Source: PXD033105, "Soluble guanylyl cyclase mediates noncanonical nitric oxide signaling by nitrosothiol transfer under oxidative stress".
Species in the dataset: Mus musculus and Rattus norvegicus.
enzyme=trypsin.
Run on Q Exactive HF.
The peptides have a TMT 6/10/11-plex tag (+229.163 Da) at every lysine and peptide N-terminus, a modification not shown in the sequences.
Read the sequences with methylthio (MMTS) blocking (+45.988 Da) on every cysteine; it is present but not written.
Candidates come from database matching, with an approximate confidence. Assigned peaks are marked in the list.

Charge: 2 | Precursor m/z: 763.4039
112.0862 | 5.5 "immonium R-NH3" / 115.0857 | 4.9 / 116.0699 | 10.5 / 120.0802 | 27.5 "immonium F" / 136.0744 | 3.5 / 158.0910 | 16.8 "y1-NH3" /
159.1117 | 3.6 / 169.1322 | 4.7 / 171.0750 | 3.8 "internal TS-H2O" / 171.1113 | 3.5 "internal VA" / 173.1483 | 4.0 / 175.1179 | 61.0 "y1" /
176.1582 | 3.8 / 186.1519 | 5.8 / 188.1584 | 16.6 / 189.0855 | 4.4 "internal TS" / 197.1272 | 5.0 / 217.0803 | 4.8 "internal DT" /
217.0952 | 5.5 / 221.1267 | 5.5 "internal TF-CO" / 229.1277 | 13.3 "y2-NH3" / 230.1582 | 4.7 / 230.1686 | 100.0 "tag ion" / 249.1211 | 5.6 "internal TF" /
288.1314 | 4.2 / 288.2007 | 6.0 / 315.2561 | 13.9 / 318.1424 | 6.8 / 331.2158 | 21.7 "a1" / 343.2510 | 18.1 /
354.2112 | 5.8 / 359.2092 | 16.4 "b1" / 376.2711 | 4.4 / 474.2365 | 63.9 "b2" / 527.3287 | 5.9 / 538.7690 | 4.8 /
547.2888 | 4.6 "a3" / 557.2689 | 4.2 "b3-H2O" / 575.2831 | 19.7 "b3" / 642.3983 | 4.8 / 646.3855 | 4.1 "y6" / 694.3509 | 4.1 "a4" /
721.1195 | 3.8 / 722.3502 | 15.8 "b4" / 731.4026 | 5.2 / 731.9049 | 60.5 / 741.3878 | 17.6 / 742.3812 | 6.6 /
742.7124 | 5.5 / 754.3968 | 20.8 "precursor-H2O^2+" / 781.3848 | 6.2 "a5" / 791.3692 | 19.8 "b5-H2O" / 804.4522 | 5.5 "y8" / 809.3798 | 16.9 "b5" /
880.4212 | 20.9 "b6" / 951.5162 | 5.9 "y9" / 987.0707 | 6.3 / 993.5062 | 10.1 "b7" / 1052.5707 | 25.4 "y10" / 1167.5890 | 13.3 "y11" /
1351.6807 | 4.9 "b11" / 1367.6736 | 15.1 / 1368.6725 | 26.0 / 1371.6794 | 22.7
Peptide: EDTFSALTSVAR 99%
Modifications: only the fixed ones
Molecular formula: C63[13C]4H109N16[15N]O23
Calculated monoisotopic mass: 1524.7987 Da
Precursor mass error: -3.6 ppm
Observed mass: 1524.793 Da
Order taken from the database: T8-A11